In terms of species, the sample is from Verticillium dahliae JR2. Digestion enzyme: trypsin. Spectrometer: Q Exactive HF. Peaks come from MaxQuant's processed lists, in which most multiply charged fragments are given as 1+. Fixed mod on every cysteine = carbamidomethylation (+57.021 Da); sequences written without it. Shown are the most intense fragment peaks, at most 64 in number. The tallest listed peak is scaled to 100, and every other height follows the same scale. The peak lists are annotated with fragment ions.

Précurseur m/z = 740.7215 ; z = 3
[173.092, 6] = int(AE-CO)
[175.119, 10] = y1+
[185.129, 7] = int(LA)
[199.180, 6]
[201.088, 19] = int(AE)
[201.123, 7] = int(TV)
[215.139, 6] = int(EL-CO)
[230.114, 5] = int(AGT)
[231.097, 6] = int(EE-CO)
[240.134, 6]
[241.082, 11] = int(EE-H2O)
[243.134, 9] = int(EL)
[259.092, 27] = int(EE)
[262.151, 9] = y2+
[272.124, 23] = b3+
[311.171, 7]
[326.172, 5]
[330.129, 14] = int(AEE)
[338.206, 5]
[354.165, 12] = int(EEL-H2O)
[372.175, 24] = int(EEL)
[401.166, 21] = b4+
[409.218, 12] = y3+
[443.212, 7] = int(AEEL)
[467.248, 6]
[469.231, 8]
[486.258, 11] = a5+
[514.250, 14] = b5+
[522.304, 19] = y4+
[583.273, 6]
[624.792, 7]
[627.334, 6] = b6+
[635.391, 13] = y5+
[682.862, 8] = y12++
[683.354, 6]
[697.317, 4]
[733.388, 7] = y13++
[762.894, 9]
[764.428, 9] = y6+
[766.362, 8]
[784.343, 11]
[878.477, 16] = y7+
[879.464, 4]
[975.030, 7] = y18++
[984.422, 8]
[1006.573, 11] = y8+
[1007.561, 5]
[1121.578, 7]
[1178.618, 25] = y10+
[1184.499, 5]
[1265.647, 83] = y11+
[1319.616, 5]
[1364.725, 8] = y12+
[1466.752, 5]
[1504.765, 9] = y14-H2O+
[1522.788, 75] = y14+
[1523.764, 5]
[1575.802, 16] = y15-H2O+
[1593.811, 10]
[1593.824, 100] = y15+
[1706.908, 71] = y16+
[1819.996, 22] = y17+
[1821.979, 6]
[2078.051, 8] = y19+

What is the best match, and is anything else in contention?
{"AAEELLAGTVSGDKNEILFSR": "99%"}

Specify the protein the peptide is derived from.
tRNA(His) guanylyltransferase (BJF96_g647, A0A444S0P4), residues 143 to 163.